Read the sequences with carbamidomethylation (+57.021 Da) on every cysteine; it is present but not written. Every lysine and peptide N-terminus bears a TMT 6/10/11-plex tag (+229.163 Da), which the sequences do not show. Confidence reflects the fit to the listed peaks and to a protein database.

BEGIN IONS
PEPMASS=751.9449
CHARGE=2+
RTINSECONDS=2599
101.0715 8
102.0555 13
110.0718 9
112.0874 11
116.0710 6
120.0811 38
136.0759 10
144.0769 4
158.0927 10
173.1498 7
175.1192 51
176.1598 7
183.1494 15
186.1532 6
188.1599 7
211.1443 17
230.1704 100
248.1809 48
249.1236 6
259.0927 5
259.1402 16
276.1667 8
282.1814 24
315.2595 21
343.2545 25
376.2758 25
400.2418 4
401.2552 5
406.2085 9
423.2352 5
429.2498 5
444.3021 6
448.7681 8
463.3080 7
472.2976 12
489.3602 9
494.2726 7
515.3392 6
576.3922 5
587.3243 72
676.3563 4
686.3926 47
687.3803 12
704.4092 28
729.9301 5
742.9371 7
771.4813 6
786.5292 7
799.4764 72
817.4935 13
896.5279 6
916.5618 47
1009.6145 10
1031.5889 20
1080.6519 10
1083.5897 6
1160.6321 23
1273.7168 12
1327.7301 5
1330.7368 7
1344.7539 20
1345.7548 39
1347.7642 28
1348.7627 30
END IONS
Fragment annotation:
102.0555: imm E
112.0874: imm R-NH3
120.0811: imm F
158.0927: y1-NH3
175.1192: y1
183.1494: internal LP-CO
211.1443: internal LP
230.1704: tag ion
249.1236: internal FT
259.1402: y2-NH3
276.1667: y2
282.1814: internal PLA
315.2595: a1
343.2545: b1
400.2418: y7-H2O^2+
406.2085: y3-NH3
423.2352: y3
429.2498: internal PLAF
444.3021: a2
472.2976: b2
494.2726: y4
587.3243: b3
686.3926: b4
687.3803: y6-NH3
704.4092: y6
742.9371: parent-H2O^2+
771.4813: a5
799.4764: b5
817.4935: y7
896.5279: b6
916.5618: y8
1009.6145: b7
1031.5889: y9
1080.6519: b8
1160.6321: y10
Call: LEDVLPLAFTR (99%)
Molecular formula: C67[13C]4H116N15[15N]O19
Monoisotopic mass: 1501.8707 Da
Error: +3.0 ppm
Protein: Heterochromatin protein 1-binding protein 3 (HP1BP3, Q5SSJ5)
Location: 259-269
Species: Homo sapiens
Neutral mass: 1501.875 Da
Residues the ladder does not order: none

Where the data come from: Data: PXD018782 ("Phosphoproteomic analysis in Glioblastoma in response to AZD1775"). The specimen is from Homo sapiens. The sample was digested using trypsin. The method of fragmentation was HCD.